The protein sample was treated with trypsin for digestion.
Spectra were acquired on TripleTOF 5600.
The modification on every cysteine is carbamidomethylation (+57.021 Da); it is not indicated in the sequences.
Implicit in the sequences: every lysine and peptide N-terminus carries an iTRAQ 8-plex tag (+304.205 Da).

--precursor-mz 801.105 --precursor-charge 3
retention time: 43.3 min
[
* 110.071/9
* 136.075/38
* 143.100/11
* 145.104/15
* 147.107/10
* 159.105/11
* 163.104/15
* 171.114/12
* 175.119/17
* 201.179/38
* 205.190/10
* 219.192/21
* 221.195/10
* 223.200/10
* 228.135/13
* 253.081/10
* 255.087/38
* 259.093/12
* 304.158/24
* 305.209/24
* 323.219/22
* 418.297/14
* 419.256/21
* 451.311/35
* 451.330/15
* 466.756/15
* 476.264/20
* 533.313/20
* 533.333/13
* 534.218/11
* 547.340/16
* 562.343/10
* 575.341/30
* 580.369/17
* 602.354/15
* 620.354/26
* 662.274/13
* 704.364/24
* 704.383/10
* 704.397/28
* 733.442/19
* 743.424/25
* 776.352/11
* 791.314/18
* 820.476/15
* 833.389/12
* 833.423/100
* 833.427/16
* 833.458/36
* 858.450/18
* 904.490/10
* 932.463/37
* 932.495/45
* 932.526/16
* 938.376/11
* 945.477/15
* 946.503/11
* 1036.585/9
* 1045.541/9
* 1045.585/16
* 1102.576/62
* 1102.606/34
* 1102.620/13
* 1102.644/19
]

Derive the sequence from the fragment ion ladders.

A precursor at m/z 801.105 with charge 3+ means a neutral mass of 2400.293 Da.

Beginning at water plus a proton (19.018), read the y ions from the C-terminus:
y1 451.311: +432.293 = K(+304.21)
y2 580.369: +129.058 = E
y3 743.424: +163.055 = Y
y4 858.450: +115.026 = D
y5 945.477: +87.027 = S
Remainder from the last y ion to MH+: 1455.82 = a gap (residues unknown)

We read the b series from the N-terminus, starting from a proton (1.007):
b1 419.256: +418.249 = N with the terminal +304.21
b ion 575.341: +156.085 = a gap consistent with R, or G + V
b ion 704.383: +129.042 = E
b ion 833.427: +129.044 = E
b ion 932.495: +99.068 = V
b ion 1045.585: +113.090 = L/I
b ion 1102.606: +57.021 = G

Across the two ladders, b 1102.606 to the complement of y 945.477: 354.22 = a gap (residues unknown)

These singly charged ions give only part of the sequence: N[gap 156.085]EEVLG[gap 354.22]SDYEK. Read L as L or I.

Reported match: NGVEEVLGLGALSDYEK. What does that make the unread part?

GV accounts for the 156.085 gap (calc. 156.090).
LGAL accounts for the 354.22 gap (calc. 354.227).
Whole peptide: calculated 2400.300 Da, measured 2400.293.

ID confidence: 99%
Identified fragments:
- b6, 932.495
- imm. Y, 136.075
- y1, 451.311
- b8, 1102.606
- b3, 575.341
- y3, 743.424
- intact tag, 305.209
- b1, 419.256
- y4, 858.450
- y2, 580.369
- a3, 547.340
- b5, 833.427
- b7, 1045.585
- y5, 945.477
- internal-GLG, 228.135
- y2-H2O, 562.343
- b4, 704.383